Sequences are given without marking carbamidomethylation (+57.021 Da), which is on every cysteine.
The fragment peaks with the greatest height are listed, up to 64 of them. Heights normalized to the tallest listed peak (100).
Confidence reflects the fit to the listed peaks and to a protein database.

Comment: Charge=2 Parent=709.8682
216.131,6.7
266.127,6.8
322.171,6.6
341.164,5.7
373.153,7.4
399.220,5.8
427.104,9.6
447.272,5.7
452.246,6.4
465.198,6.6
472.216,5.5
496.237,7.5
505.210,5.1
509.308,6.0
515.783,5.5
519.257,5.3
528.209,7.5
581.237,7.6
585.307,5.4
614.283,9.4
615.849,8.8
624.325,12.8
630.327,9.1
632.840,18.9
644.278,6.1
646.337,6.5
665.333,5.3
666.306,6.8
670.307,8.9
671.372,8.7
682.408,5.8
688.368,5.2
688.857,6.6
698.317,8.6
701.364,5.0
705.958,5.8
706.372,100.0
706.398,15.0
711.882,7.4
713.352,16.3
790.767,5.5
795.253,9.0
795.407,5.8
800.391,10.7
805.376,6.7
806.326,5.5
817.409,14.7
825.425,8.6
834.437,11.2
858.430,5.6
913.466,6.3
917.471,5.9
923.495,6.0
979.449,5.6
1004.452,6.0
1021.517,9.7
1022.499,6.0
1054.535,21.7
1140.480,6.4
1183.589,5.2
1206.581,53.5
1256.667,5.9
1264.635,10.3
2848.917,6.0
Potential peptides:
  VLGEWQPLEYGK - fairly confident, 85%
Modifications: none; Elemental formula: C67H99N15O19; Calculated monoisotopic mass: 1417.7242 Da; Error: -1.6 ppm; Bonds covered: 5 of 11; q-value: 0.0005; Species: Mus musculus; Neutral mass: 1417.722 Da; Cleavage: one end was not made by the enzyme
Labelled peaks:
* 399.220 = b4
* 496.237 = y4
* 585.307 = b5
* 688.368 = y6-H2O
* 701.364 = parent-NH3++
* 706.372 = y6
* 713.352 = b6
* 817.409 = y7-NH3
* 834.437 = y7
* 923.495 = b8
* 1206.581 = y10

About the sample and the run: Taxonomy: Mus musculus. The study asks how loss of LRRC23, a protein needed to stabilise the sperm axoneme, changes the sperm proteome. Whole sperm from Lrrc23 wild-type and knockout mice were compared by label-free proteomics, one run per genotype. Recorded for this sample: material: sperm; genotype: Lrrc23 knockout; extract: urea lysate, trypsin digest. The digest was prepared with trypsin. Note that the instrument was timsTOF Pro.